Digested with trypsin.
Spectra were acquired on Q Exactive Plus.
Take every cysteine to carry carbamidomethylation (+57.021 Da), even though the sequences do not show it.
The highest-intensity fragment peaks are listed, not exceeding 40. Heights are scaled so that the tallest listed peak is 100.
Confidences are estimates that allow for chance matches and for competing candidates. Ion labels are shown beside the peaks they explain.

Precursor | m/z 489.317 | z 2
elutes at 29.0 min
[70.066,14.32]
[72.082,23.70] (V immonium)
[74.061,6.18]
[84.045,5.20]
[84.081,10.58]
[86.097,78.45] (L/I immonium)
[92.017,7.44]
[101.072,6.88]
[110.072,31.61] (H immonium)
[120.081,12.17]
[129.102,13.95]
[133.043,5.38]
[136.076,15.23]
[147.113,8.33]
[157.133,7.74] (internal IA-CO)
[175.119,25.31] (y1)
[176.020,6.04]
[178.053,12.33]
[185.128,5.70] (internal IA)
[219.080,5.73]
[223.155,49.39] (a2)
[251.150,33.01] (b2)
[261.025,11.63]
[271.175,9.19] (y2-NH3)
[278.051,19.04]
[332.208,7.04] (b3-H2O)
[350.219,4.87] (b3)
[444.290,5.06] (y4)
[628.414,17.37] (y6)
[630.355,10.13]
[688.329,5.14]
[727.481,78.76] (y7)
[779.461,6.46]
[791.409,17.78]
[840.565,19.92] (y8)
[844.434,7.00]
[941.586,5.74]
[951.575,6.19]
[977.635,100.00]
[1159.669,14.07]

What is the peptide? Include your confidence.
HIVIAGVLR
Match confidence: high, 99%
Next best: none close

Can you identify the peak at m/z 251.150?
At m/z 251.150 the ion is b2, which denotes the first 2 residues (HI), charge 1+.

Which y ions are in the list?
y1, y4, y6, y7 and y8.

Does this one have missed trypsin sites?
Missed cleavages: none.

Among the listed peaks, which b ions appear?
b2 and b3.